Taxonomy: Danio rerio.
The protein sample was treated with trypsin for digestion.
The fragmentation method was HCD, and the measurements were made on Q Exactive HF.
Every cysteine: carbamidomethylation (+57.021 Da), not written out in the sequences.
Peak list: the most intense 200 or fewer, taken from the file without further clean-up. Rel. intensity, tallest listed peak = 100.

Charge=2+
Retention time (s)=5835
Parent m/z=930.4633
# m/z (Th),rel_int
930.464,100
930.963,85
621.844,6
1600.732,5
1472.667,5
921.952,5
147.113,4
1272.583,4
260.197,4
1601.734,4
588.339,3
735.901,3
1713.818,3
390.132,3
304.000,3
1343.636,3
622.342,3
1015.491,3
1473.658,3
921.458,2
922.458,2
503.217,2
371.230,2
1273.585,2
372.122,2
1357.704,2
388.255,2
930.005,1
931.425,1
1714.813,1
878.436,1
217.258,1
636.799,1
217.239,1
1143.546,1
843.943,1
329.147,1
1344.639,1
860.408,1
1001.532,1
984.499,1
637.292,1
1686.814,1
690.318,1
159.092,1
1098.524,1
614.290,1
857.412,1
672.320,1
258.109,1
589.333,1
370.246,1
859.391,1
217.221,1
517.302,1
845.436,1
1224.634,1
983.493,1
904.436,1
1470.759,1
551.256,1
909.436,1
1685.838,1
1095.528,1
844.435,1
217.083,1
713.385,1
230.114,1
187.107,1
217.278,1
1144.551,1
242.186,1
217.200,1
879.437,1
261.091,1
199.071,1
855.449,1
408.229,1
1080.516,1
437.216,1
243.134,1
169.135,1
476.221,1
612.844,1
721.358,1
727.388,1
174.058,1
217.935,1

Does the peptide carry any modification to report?
Reportable modification: yes; acetylation on the N-terminus.

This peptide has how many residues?
15 amino acid residues.

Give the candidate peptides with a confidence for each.
(ac)-MSELDQLRQEAEQLK
Estimated probability: 99%

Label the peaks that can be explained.
930.464 [precursor 2+]; 930.963 [precursor 2+ iso1]; 621.844 [y10 2+]; 1600.732 [b13]; 1472.667 [b12]; 921.952 [precursor-NH3 2+]; 147.113 [y1]; 1272.583 [b10]; 260.197 [y2]; 1601.734 [b13 iso1]; 588.339 [y5]; 735.901 [y12 2+]; 1713.818 [b14]; 390.132 [b3]; 1343.636 [b11]; 622.342 [y10 2+ iso1]; 1015.491 [b8]; 1473.658 [b12 iso1]; 921.458 [precursor-H2O 2+]; 922.458 [precursor-NH3 2+ iso1]; 503.217 [b4]; 371.230 [y3-NH3]; 1273.585 [b10 iso1]; 372.122 [b3-H2O]; 1357.704 [y11]; 388.255 [y3]; 1714.813 [b14 iso1]; 636.799 [b10 2+]; 1143.546 [b9]; 843.943 [y14 2+]; 329.147 [int. QEA]; 1344.639 [b11 iso1]; 1001.532 [y8]; 984.499 [y8-NH3]; 857.412 [b14 2+]; 672.320 [b11 2+]; 258.109 [int. QE]; 370.246 [y3-H2O]; 859.391 [b7]; 517.302 [y4]; 845.436 [y7]; 217.083 [int. SE]; 230.114 [int. QE-CO]; 1144.551 [b9 iso1]; 242.186 [y2-H2O]; 261.091 [b2]; 199.071 [int. SE-H2O]; 243.134 [int. EL]; 612.844 [y10-H2O 2+]; 727.388 [y12-NH3 2+]; 174.058 [b1]

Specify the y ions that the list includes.
y1, y2, y3, y4, y5, y7, y8, y10, y11, y12 and y14.